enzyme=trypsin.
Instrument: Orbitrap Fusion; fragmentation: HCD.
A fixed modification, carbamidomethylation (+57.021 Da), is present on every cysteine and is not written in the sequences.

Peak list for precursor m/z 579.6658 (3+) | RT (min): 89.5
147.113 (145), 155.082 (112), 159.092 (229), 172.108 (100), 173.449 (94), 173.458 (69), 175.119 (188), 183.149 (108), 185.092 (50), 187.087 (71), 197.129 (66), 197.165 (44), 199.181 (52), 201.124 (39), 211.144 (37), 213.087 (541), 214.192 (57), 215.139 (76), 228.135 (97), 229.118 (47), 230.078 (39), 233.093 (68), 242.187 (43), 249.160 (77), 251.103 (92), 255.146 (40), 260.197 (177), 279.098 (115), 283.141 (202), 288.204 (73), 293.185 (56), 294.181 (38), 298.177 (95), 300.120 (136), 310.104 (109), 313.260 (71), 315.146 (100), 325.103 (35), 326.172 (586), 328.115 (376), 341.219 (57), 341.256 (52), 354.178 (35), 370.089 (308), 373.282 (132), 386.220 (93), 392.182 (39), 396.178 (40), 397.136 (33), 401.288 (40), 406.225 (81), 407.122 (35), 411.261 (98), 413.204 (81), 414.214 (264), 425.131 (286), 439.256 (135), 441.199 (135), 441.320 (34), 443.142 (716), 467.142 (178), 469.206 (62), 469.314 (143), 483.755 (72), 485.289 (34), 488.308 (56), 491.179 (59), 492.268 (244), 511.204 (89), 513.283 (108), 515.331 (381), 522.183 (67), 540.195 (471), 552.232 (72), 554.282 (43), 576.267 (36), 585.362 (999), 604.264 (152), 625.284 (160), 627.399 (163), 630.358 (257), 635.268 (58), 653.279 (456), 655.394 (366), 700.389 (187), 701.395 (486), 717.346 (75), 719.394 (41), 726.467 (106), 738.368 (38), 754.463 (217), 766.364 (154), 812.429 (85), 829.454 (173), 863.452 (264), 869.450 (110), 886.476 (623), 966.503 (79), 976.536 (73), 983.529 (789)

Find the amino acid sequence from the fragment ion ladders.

Taking the precursor at m/z 579.6658 with its charge of 3+, we get a neutral mass of 1735.976 Da.

y series from the C-terminal end, starting value H2O + H+ (19.018):
y1 175.119: +156.101 = R
y2 288.204: +113.085 = L/I
y3 401.288: +113.084 = L/I
y4 515.331: +114.043 = N
y5 630.358: +115.027 = D
y6 701.395: +71.037 = A
y7 829.454: +128.059 = Q
y8 886.476: +57.022 = G
y9 983.529: +97.053 = P
Step from the last y ion to MH+: 753.45 = a gap of unknown composition

From the N-terminus, the b series, with one proton (1.007) as its origin:
b2 242.187: +241.180 = a gap, perhaps K + L/I
b3 341.256: +99.069 = V
b 469.314: +128.058 = a gap, perhaps Q, or A + G
b 655.394: +186.080 = W
b 754.463: +99.069 = V

Partial sequence: {241.180}V{128.058}WVPGQADNLLR. I and L are not distinguished.

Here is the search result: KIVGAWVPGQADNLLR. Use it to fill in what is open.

241.180 = KI (calculated 241.179)
128.058 = GA (calculated 128.059)
Total: 1735.973 Da calculated, 1735.976 Da from the precursor.

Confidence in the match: 99%
Matched peaks: 159.092 [W immonium], 175.119 [y1], 214.192 [a2], 228.135 [internal-VGA], 242.187 [b2], 283.141 [internal-PGQ], 288.204 [y2], 313.260 [a3], 315.146 [internal-GAW], 341.219 [internal-NLL], 341.256 [b3], 354.178 [internal-PGQA], 401.288 [y3], 406.225 [y7-H2O 2+], 414.214 [internal-VGAW], 441.320 [a5], 469.206 [internal-PGQAD], 469.314 [b5], 483.755 [y9-NH3 2+], 492.268 [y9 2+], 515.331 [y4], 627.399 [a6], 630.358 [y5], 655.394 [b6], 701.395 [y6], 726.467 [a7], 754.463 [b7], 812.429 [y7-NH3], 829.454 [y7], 869.450 [y8-NH3], 886.476 [y8], 966.503 [y9-NH3], 983.529 [y9]